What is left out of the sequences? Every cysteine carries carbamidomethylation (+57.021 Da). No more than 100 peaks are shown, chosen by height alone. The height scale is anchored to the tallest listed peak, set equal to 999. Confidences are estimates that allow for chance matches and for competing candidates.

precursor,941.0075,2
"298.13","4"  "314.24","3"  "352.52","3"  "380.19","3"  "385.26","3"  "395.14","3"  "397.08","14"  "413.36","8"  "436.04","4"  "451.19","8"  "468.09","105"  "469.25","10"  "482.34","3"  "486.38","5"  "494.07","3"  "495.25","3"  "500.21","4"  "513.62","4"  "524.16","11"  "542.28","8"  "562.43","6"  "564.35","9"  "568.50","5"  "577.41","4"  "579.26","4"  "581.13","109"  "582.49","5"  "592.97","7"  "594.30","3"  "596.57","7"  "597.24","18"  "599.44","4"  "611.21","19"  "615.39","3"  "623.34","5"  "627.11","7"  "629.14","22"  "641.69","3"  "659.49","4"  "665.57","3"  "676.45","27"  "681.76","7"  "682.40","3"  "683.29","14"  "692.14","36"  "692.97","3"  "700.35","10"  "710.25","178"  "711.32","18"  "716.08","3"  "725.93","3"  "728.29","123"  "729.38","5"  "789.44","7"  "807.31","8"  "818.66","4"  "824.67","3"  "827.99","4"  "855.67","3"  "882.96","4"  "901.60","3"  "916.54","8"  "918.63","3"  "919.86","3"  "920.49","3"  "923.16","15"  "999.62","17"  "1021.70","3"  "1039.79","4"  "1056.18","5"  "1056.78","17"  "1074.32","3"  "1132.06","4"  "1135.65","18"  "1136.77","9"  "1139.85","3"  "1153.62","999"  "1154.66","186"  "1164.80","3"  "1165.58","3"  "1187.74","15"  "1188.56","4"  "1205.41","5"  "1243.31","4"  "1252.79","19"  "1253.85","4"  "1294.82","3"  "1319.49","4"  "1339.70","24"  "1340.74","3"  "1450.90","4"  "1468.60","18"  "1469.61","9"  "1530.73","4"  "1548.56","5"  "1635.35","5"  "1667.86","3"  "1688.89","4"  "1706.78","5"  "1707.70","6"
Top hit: EVAIESVPGPLLNTQSAR
Probability: 90%
Runners-up: nothing close
PTMs: none | Chemical formula: C81H137N23O28 | Mass error: +0.1 ppm | Bond coverage: 4 of 17
Ion assignments: {"676.45": "y6+", "1153.62": "y11+", "1339.70": "y13+", "629.14": "b6+", "728.29": "b7+", "710.25": "b7-H2O+", "711.32": "b7-H2O+ isotope", "729.38": "b7+ isotope", "1154.66": "y11+ isotope", "1340.74": "y13+ isotope"}

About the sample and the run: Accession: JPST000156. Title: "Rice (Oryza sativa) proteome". Taxonomy: Oryza sativa. Experimental condition: material: undifferentiated cultured cells; extract: tryptic digest. Cleavage enzyme: trypsin. For these measurements the instrument was LTQ Orbitrap. Expect fragment mass errors of up to 0.5 m/z.